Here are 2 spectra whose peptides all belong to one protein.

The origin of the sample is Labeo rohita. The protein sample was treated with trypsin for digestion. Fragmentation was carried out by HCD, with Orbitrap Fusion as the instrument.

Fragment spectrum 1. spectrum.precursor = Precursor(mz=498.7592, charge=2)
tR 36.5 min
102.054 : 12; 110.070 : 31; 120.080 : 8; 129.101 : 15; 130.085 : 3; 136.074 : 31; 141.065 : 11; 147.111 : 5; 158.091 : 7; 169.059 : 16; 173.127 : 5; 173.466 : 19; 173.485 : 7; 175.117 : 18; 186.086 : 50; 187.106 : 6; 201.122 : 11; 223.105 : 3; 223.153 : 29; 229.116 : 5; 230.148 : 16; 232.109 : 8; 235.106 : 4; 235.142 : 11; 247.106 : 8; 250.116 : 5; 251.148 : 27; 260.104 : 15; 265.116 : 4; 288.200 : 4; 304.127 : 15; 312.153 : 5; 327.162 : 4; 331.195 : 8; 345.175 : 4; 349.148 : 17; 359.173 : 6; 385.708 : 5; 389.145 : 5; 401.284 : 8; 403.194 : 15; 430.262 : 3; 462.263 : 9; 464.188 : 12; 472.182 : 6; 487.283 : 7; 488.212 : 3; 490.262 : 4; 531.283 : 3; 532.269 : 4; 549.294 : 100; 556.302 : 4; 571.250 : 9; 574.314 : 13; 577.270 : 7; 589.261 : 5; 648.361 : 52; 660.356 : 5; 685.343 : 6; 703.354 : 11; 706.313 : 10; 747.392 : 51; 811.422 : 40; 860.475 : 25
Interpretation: ANYVSSSLR
Confidence in the match: 99%
Fragment assignments: 175.117 = y1, 288.200 = y2, 462.263 = y4, 549.294 = y5, 648.361 = y6, 811.422 = y7, 186.086 = b2, 349.148 = b3, 531.283 = y5-18, 532.269 = y5-17, 169.059 = b2-17, 158.091 = a2, 173.127 = int SL-28, 187.106 = int VS, 201.122 = int SL, 136.074 = imm(Y)

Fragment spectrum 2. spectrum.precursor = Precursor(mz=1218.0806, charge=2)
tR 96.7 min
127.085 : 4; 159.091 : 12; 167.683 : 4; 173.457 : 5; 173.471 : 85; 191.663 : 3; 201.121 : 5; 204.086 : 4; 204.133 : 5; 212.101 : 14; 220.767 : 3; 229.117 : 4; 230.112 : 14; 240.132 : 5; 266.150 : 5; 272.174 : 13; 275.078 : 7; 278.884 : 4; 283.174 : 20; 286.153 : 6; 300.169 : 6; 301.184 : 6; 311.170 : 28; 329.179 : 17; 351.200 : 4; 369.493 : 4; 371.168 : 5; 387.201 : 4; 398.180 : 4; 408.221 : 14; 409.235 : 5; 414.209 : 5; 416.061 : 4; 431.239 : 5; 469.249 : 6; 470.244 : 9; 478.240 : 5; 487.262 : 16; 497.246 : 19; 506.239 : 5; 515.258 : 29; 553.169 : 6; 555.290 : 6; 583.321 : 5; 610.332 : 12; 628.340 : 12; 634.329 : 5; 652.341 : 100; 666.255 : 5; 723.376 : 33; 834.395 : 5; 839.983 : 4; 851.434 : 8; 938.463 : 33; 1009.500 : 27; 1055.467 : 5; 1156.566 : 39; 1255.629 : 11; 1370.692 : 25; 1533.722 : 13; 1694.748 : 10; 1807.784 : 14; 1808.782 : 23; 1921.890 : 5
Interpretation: AGTVWINC[+57.0215]YDVFASQAPFGGFK
Confidence in the match: 99%
Fragment assignments: 351.200 = y3, 408.221 = y4, 555.290 = y5, 652.341 = y6, 723.376 = y7, 851.434 = y8, 938.463 = y9, 1009.500 = y10, 1156.566 = y11, 1255.629 = y12, 1533.722 = y14, 1807.784 = y16, 230.112 = b3, 329.179 = b4, 515.258 = b5, 628.340 = b6, 212.101 = b3-18, 311.170 = b4-18, 497.246 = b5-18, 610.332 = b6-18, 1694.748 = b15-18, 301.184 = a4, 487.262 = a5, 201.121 = int TV, 272.174 = int WI-28, 275.078 = int NC[+57.0215], 286.153 = int VW, 300.169 = int WI, 387.201 = int TVW, 414.209 = int WIN, 506.239 = int PFGGF, 553.169 = int NC[+57.0215]YD, 159.091 = imm(W), 1808.782 = y16 M+1

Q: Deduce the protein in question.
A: Aldehyde dehydrogenase, mitochondrial (H4Q32_002220, A0ABQ8MNG5).

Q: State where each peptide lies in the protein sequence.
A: ANYVSSSLR (444-452), AGTVWINCYDVFASQAPFGGFK (453-474).

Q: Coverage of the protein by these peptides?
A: The peptides include 31 of the 505 residues of the protein (6%).